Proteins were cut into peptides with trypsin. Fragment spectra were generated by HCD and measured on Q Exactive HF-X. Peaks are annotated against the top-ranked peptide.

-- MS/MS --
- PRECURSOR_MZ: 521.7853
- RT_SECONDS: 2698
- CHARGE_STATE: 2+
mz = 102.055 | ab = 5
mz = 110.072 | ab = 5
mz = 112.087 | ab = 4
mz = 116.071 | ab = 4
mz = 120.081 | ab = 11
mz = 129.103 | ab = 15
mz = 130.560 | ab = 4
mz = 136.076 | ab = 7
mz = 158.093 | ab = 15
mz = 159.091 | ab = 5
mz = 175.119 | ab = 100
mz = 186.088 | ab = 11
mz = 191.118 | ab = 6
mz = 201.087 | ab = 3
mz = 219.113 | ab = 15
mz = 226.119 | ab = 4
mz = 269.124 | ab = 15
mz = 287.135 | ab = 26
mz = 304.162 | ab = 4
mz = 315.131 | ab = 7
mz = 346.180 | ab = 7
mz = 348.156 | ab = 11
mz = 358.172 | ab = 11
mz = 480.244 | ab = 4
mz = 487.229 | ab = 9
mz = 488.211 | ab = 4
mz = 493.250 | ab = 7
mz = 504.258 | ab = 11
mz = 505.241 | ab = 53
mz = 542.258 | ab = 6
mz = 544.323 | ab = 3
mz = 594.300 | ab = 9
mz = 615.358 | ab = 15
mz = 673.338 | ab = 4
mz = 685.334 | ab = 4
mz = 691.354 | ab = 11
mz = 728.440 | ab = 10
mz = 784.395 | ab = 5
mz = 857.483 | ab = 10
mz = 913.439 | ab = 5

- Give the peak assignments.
  175.119 y1 +R; 544.323 y4 +QQL; 615.358 y5 +A; 728.440 y6 +I; 857.483 y7 +E; 186.088 b2 +NA; 315.131 b3 +E; 158.093 a2; 287.135 a3; 201.087 internal-AE; 102.055 immonium E; 112.087 immonium R-NH3

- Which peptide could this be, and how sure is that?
  NAEIAQQLR
Probability correct: 99%

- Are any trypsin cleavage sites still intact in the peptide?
  Missed sites: 0.

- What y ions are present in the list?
  y1, y4, y5, y6 and y7.

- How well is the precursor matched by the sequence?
  The theoretical value, m/z 521.7856, yields a relative error of -0.6 ppm.

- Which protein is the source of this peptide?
  Mitochondrial inner membrane protein OXA1L (Oxa1l, Q8BGA9), residues 366 to 374.